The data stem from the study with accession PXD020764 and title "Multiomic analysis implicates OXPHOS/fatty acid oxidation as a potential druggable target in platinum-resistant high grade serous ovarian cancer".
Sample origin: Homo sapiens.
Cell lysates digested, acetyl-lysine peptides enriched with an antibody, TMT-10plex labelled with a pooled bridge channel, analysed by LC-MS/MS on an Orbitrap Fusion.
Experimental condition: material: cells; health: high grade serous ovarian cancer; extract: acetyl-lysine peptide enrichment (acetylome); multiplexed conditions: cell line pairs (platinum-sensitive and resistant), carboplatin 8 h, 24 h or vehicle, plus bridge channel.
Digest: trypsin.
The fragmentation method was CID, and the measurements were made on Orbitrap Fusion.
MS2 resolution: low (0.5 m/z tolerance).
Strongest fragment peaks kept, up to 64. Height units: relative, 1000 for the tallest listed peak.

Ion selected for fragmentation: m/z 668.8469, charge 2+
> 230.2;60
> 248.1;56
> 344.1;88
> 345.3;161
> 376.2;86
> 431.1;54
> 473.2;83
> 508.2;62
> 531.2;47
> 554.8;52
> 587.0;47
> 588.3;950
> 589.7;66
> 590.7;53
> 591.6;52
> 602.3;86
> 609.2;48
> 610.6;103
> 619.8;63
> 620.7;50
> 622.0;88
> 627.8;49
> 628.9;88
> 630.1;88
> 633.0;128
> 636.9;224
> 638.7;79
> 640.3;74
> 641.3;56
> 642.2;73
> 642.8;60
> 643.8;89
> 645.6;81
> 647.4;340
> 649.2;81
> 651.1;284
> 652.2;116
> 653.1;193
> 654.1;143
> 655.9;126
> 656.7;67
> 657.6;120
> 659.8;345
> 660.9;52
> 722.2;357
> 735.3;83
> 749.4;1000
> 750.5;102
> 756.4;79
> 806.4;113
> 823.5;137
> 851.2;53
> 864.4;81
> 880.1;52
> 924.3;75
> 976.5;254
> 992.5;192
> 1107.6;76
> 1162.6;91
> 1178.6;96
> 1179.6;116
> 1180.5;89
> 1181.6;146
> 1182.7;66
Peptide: [+229.1629]-DGADFAK[+42.0106]WR (0.99)
Modifications: a TMT 6/10/11-plex tag on the N-terminus and acetylation on K7
Calculated monoisotopic mass: 1335.6774 Da
Error: +1.4 ppm
Matched intensity: 43%
Order taken from the database: G2-A3
Peaks accounted for: 531.2 -> y3; 602.3 -> y4; 749.4 -> y5; 864.4 -> y6; 992.5 -> y8; 345.3 -> b1; 473.2 -> b3; 588.3 -> b4; 735.3 -> b5; 806.4 -> b6; 976.5 -> b7; 1162.6 -> b8; 344.1 -> y2-NH3; 659.8 -> prec-H2O++; 750.5 -> y5 13C